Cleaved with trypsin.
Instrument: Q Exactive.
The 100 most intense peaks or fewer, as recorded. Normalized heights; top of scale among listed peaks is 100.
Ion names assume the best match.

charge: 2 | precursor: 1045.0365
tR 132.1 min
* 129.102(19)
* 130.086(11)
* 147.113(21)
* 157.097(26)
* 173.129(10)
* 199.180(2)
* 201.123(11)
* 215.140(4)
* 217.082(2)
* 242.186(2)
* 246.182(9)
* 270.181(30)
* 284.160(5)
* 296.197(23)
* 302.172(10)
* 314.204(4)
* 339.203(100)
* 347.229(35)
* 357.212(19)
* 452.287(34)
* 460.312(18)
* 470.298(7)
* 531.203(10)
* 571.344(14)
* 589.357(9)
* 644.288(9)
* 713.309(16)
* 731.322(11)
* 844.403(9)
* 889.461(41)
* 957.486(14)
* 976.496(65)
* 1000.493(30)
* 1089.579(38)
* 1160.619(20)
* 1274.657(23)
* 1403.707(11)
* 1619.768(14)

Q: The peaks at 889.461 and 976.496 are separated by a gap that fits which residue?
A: Between the peaks lies a gap of 87.035, matching serine (S), for which the residue mass is 87.032.

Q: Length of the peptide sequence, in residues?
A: 19 amino acid residues.

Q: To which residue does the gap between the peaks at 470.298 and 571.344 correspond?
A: gap=101.046; residue=threonine (T); residue mass=101.048

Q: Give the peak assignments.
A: 129.102 a1, 130.086 y1-NH3, 147.113 y1, 157.097 b1, 173.129 IS-CO internal, 201.123 IS internal, 215.140 LT internal, 217.082 TD internal, 242.186 a2, 246.182 y2, 270.181 b2, 284.160 SLT-H2O internal, 296.197 ISL-H2O internal, 302.172 SLT internal, 314.204 ISL internal, 339.203 b3-H2O, 347.229 y3, 357.212 b3, 452.287 b4-H2O, 460.312 y4, 470.298 b4, 571.344 b5, 589.357 y5, 889.461 y8, 976.496 y9, 1000.493 b9, 1089.579 y10, 1160.619 y11, 1274.657 y12, 1403.707 y13, 1619.768 y15

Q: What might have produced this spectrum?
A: (carb)-LISLTDENALSGNEELTVK 90%

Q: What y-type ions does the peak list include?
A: y1, y2, y3, y4, y5, y8, y9, y10, y11, y12, y13 and y15.